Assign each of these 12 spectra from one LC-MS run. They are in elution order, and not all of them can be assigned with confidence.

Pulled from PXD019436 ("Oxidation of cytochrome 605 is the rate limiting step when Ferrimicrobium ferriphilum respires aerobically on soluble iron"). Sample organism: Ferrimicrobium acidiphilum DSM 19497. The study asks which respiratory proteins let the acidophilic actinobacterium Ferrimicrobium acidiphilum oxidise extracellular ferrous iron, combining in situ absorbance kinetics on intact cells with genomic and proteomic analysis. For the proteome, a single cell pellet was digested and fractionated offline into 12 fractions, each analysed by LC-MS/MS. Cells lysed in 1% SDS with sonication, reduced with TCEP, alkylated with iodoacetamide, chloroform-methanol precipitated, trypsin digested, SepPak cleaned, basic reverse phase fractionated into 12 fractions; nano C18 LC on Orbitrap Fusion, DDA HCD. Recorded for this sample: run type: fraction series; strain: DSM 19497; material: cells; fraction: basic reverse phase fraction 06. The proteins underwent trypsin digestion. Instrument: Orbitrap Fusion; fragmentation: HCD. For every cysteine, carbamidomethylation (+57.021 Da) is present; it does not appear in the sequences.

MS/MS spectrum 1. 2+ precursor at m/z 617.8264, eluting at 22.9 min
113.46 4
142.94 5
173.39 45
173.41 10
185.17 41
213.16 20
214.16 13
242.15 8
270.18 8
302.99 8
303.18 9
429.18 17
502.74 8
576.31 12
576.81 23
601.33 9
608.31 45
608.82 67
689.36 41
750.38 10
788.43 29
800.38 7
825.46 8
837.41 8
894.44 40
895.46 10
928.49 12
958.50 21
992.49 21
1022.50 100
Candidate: LVGAGSTEM[+15.9949]VVR - probable
Theoretical neutral mass: 1233.6387 Da
Residues the ladder does not order: L1-V2, T7-R12
Peak annotations: a2 185.17, b2 213.16, b3 270.18, y10-H2O^2 502.74, precursor-H2O^2 608.82, y6 750.38, y7 837.41, y8 894.44, y10-CH4SO 958.50, y10 1022.50

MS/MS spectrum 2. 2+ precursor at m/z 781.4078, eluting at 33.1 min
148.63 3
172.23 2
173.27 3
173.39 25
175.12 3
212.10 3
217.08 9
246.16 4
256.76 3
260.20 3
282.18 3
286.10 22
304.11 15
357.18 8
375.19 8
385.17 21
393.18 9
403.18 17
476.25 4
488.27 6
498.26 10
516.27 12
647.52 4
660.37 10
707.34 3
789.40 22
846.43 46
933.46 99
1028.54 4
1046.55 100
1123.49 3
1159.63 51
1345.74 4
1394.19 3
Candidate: TDSVILSGEALTEAR - confident
Theoretical neutral mass: 1560.7995 Da
Residues the ladder does not order: T1-D2, G8-E9, A10-L11, T12-E13
Peak annotations: y1 175.12, b2 217.08, y2 246.16, b3-H2O 286.10, b3 304.11, b4-H2O 385.17, b4 403.18, y4 476.25, a5 488.27, b5-H2O 498.26, b5 516.27, y6 660.37, y8 846.43, y9 933.46, y10-H2O 1028.54, y10 1046.55, y11 1159.63, y13 1345.74

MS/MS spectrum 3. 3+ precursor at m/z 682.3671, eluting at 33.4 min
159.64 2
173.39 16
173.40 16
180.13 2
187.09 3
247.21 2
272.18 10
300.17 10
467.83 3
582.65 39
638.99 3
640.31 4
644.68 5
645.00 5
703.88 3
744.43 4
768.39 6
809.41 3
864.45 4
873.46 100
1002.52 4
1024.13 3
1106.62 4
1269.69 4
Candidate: LWPIEHYFSKPQVSVSK - probable
Theoretical neutral mass: 2044.0782 Da
Residues the ladder does not order: P3-I4, F8-K10, P11-K17
Peak annotations: a2 272.18, b2 300.17, y15^3 582.65, y16^3 644.68, y12^2 703.88, y7 744.43, y13^2 768.39, y15-H2O^2 864.45, y15^2 873.46, y10 1106.62, y11 1269.69

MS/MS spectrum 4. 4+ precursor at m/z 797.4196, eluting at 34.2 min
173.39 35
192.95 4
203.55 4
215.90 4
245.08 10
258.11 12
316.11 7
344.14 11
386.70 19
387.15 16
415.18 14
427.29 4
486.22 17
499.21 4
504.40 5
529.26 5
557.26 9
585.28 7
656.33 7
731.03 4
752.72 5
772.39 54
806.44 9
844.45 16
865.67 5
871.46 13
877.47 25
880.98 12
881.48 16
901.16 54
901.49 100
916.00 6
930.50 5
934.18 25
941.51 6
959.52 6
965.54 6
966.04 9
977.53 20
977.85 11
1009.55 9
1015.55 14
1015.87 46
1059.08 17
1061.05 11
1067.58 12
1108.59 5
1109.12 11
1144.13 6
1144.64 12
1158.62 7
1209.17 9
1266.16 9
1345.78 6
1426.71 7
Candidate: AADEVAVDEAVVTRPPKIEEPVVPEELER - probable
Theoretical neutral mass: 3185.6456 Da
Residues the ladder does not order: D8-E9, A10-V11, T13-R14, P15-E20, P21-V22, P24-R29
Peak annotations: internal DE 245.08, b3 258.11, internal ADE 316.11, internal DEV 344.14, y6^2 386.70, b4 387.15, internal ADEV 415.18, b5 486.22, y4-NH3 529.26, b6 557.26, b7 656.33, y6 772.39, y22^3 844.45, y7 871.46, y23^3 877.47, y15^2 880.98, y15^2+i 881.48, y24^3 901.16, y24^3+i 901.49, y25^3 934.18, y17^2 1009.55, y27^3 1015.55, y18^2 1059.08, y9 1067.58, y20^2 1144.13, y20^2+i 1144.64, b22^2 1158.62, y22^2 1266.16, b14 1426.71

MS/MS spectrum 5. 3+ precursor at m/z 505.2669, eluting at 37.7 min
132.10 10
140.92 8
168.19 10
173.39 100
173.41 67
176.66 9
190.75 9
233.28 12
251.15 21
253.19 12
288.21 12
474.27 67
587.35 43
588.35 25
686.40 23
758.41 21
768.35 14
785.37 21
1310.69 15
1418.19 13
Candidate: QAIEDLDAAIGEIR - probable
Theoretical neutral mass: 1512.7784 Da
Residues the ladder does not order: Q1-D7, G11-E12, I13-R14
Peak annotations: y2 288.21, y4 474.27, y5 587.35, b7-NH3 768.35, b7 785.37

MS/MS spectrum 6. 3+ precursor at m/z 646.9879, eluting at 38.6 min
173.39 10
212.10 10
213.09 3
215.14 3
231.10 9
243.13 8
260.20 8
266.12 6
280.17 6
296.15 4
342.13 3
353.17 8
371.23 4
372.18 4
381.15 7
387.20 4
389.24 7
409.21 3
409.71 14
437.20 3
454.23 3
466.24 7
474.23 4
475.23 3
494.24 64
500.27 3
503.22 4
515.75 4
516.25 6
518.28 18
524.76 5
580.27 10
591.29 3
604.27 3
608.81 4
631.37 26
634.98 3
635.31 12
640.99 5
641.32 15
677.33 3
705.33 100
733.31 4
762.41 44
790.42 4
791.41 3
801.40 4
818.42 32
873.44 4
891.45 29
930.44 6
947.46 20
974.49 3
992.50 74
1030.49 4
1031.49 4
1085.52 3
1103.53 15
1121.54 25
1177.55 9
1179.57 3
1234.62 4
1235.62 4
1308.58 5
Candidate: HQDLPNLETEMLEEIK - confident
Theoretical neutral mass: 1937.9404 Da
Residues the ladder does not order: H1-Q2, I15-K16
Peak annotations: internal PN 212.10, internal ET-H2O 213.09, internal LE-CO 215.14, internal ET 231.10, internal LE 243.13, y2 260.20, b2 266.12, b5^2 296.15, b6^2 353.17, y3-H2O 371.23, internal LEE 372.18, b3 381.15, y3 389.24, b7^2 409.71, internal QDLP 454.23, a4 466.24, b8^2 474.23, internal TEML 475.23, b4 494.24, y4-H2O 500.27, internal EMLE 503.22, b9-H2O^2 515.75, y4 518.28, b9^2 524.76, b10-H2O^2 580.27, b5 591.29, y10-H2O^2 608.81, y5 631.37, precursor-H2O^3 640.99, precursor-NH3^3 641.32, a6 677.33, b6 705.33, y6 762.41, a7 790.42, b7-NH3 801.40, b7 818.42, y7-H2O 873.44, y7 891.45, b8-NH3 930.44, b8 947.46, y8-H2O 974.49, y8 992.50, b9-H2O 1030.49, b9-H2O+i 1031.49, y9-H2O 1103.53, y9 1121.54, b10 1177.55, y10 1234.62, y10+i 1235.62, b11 1308.58

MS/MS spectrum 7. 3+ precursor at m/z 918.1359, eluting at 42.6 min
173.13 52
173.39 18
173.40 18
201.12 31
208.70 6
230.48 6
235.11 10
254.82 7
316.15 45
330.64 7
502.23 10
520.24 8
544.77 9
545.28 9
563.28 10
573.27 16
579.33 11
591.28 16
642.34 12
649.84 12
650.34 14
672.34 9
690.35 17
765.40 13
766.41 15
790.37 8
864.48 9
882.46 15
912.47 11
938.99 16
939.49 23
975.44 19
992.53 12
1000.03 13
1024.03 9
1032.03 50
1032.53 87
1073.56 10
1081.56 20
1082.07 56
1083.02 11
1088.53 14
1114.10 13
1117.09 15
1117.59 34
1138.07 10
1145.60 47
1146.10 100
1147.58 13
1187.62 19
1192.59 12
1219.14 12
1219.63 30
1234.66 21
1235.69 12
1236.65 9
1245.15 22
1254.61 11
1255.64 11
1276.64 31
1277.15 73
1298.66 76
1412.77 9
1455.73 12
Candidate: SLDFGAVWINTHIPIIGEM[+15.9949]PHGGFK - confident
Theoretical neutral mass: 2751.3843 Da
Residues the ladder does not order: S1-L2, N10-I13, P14-I15, G17-M19, H21-K25
Peak annotations: a2 173.13, b2 201.12, b3 316.15, b5-H2O 502.23, b5 520.24, y10^2 544.77, y5 545.28, a6 563.28, b6-H2O 573.27, b6 591.28, y6 642.34, y12^2 649.84, y12^2+i 650.34, b7-H2O 672.34, b7 690.35, y16^2 882.46, precursor-NH3^3 912.47, y17^2 938.99, y17^2+i 939.49, y9 975.44, y18-CH4SO^2 1000.03, y18^2 1032.03, y18^2+i 1032.53, y19^2 1081.56, y10 1088.53, y20^2 1117.09, y20^2+i 1117.59, y21^2 1145.60, y21^2+i 1146.10, b22-H2O^2 1192.59, y22^2 1219.14, y12-CH4SO 1234.66, y23^2 1276.64, y23^2+i 1277.15, y12 1298.66

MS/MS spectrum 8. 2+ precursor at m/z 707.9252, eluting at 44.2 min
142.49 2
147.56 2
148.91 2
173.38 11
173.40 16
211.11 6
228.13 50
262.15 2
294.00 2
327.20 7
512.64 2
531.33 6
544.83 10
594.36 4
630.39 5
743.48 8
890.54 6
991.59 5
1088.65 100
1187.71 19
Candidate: VQVPTFLVGVLSR - confident
Theoretical neutral mass: 1413.8344 Da
Residues the ladder does not order: V1-Q2, G9-L11, S12-R13
Peak annotations: b2-NH3 211.11, b2 228.13, y2 262.15, b3 327.20, y5 531.33, y10^2 544.83, y11^2 594.36, y6 630.39, y7 743.48, y8 890.54, y9 991.59, y10 1088.65, y11 1187.71

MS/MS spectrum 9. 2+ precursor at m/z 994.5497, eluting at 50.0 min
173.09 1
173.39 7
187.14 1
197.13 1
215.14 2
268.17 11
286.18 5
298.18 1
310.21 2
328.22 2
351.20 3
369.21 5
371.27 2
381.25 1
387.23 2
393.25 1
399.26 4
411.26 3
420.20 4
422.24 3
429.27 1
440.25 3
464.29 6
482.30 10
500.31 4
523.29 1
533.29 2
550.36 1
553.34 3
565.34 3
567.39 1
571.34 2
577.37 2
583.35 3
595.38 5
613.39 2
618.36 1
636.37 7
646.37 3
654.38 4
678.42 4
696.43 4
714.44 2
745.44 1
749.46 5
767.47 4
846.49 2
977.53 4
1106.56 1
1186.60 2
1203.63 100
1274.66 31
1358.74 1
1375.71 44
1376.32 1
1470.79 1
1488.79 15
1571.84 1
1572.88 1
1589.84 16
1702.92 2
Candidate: ATLLTLTAPEMTVLLGGMR - confident
Theoretical neutral mass: 1987.0846 Da
Residues the ladder does not order: A1-T2, G16-R19
Peak annotations: b2 173.09, internal TL-CO 187.14, internal TL-H2O 197.13, internal TL 215.14, b3-H2O 268.17, b3 286.18, internal TLL-H2O 310.21, internal TLL 328.22, a4 371.27, b4-H2O 381.25, internal TLTA 387.23, b4 399.26, y4 420.20, internal TLLT 429.27, b5-H2O 482.30, b5 500.31, y5 533.29, b6-H2O 595.38, b6 613.39, y6 646.37, b7-H2O 696.43, b7 714.44, y7 745.44, b8-H2O 767.47, y8 846.49, y9 977.53, y10 1106.56, y11-NH3 1186.60, y11 1203.63, y12 1274.66, y13 1375.71, y14-H2O 1470.79, y14 1488.79, y15-H2O 1571.84, y15 1589.84, y16 1702.92

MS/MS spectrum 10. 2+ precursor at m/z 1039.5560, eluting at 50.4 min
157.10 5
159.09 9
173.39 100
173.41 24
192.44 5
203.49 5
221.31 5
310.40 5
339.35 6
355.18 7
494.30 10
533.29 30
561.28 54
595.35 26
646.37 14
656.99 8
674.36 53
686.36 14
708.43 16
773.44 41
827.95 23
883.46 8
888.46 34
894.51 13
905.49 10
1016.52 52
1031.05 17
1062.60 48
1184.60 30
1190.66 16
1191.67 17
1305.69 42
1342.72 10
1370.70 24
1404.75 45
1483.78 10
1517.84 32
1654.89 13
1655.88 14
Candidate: [-17.0265]-QALQHLVDQPAWITSFLK - confident
Theoretical neutral mass: 2077.0997 Da
Residues the ladder does not order: Q1-Q4, P10-A11, S15-K18
Peak annotations: Imm-W 159.09, internal PAW 355.18, y4 494.30, a5 533.29, b5 561.28, y5 595.35, a6 646.37, b6 674.36, y6 708.43, b7 773.44, y14^2 827.95, y15-NH3^2 883.46, b8 888.46, y7 894.51, b9 1016.52, precursor-NH3^2 1031.05, y9 1062.60, b11 1184.60, y10 1190.66, y10+i 1191.67, y11 1305.69, b12 1370.70, y12 1404.75, b13 1483.78, y13 1517.84, y14 1654.89

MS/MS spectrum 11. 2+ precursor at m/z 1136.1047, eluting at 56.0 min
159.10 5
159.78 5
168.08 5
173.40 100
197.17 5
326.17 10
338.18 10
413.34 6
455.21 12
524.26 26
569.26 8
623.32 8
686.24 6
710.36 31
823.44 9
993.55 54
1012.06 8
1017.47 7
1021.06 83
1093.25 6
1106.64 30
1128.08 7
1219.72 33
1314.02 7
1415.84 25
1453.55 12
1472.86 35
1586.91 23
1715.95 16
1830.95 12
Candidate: ETPLDENGPVLLGLLSVWYR - confident
Theoretical neutral mass: 2270.1947 Da
Residues the ladder does not order: E1-T2, P3-L4, P9-V10, G13-L14, Y19-R20
Peak annotations: internal PLD 326.17, y2 338.18, internal PLDE 455.21, y3 524.26, internal PLDEN 569.26, y4 623.32, y5 710.36, y6 823.44, y8 993.55, y18-H2O^2 1012.06, y18^2 1021.06, y9 1106.64, y10 1219.72, y12 1415.84, y13 1472.86, y14 1586.91, y15 1715.95, y16 1830.95

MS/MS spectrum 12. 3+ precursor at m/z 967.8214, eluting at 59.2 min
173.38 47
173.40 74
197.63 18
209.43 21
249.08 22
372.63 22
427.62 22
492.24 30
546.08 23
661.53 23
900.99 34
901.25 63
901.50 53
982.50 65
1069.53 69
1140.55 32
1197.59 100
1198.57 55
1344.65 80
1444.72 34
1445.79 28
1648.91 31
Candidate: TLNAFLGGLWQDGALFGASPEEAFYVK - possible
Peak annotations: y8 982.50, y9 1069.53, y11 1197.59, y12 1344.65, b14 1444.72